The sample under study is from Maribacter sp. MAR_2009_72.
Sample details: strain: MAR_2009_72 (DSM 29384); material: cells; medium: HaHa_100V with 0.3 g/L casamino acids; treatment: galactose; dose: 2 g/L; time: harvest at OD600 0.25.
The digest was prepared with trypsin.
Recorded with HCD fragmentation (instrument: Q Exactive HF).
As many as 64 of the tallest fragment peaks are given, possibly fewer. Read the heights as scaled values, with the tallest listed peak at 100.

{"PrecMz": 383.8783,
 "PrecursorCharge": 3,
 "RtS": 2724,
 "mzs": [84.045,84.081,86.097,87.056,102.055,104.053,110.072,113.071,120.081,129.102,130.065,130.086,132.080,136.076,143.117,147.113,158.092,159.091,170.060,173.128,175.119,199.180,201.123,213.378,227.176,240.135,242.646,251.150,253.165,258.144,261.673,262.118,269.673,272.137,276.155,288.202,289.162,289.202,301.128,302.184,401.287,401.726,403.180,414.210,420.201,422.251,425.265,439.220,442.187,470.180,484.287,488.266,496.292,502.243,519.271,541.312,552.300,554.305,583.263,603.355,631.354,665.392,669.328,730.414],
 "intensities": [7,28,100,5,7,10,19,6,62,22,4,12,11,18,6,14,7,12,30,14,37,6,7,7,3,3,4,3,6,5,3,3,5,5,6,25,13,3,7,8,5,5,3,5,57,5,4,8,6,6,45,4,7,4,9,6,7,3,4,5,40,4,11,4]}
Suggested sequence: LRVDFVMNR
Match probability: 0.99
Molecular formula: C50H84N16O13S
Theoretical neutral mass: 1148.6124 Da
Precursor error: +0.5 ppm
Share of listed intensity explained: 51%
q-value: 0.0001
Measured neutral mass: 1148.613 Da
Order not fixed by the main ion series: L1-D4
Explained peaks:
86.097,immonium L/I
87.056,immonium N
104.053,immonium M
120.081,immonium F
158.092,y1-NH3
175.119,y1
242.646,b4^2
253.165,b2-NH3
272.137,y2-NH3
289.162,y2
403.180,y3-NH3
420.201,y3
484.287,b4
502.243,y4-NH3
519.271,y4
631.354,b5
730.414,b6